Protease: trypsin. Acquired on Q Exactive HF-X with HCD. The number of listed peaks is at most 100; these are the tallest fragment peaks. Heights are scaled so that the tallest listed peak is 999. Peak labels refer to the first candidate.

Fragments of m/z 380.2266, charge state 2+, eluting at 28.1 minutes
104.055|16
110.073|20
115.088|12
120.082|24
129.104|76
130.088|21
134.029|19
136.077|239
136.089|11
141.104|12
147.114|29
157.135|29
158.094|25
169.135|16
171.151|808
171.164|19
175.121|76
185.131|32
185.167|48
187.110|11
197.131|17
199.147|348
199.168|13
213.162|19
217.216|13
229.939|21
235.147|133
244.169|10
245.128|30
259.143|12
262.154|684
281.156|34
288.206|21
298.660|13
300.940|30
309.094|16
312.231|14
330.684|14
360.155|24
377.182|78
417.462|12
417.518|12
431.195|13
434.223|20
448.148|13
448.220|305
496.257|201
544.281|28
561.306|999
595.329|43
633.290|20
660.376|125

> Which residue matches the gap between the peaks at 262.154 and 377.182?
Difference 115.028, in line with aspartate (D) (residue mass 115.027).

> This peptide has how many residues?
Length: 7 residues.

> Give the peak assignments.
y1 +R = 175.121, y2 +S = 262.154, y3 +D = 377.182, y4 +A = 448.220, y5 +I = 561.306, y5++ = 281.156, y6 +V = 660.376, b2 +VV = 199.147, b3 +I = 312.231, y1-NH3 = 158.094, y2-NH3 = 245.128, y3-NH3 = 360.155, y4-NH3 = 431.195, y5-NH3 = 544.281, a2 = 171.151, IA-CO internal = 157.135, IA internal = 185.131, VI-CO internal = 185.167, VI internal = 213.162

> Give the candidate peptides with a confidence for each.
VVIADSR (99%)

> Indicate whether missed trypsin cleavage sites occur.
Zero.

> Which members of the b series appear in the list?
b2 and b3.

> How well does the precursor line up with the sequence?
The calculated m/z equals 380.2216; accordingly, the error equals +13.1 ppm.